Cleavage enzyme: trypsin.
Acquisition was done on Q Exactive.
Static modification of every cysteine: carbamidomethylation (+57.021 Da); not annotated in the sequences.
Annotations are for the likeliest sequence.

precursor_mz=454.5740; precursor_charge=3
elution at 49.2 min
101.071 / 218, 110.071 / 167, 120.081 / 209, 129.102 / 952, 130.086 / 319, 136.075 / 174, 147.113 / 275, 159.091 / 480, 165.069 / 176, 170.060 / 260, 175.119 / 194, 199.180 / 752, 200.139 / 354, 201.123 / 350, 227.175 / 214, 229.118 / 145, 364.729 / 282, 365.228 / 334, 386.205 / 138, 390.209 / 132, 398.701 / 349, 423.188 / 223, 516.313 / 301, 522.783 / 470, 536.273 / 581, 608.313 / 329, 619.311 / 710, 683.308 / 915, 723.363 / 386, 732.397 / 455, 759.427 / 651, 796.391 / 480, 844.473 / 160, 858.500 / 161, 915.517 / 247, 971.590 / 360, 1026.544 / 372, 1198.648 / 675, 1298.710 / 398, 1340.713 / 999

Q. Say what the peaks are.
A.
* 147.113 = y1
* 516.313 = y4
* 759.427 = y6
* 858.500 = y7
* 971.590 = y8
* 608.313 = b10²⁺
* 129.102 = y1-H2O
* 130.086 = y1-NH3
* 386.205 = y3-NH3
* 101.071 = imm Q

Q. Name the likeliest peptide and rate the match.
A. M(ox)QDLVDKLQQK (prob. 99%)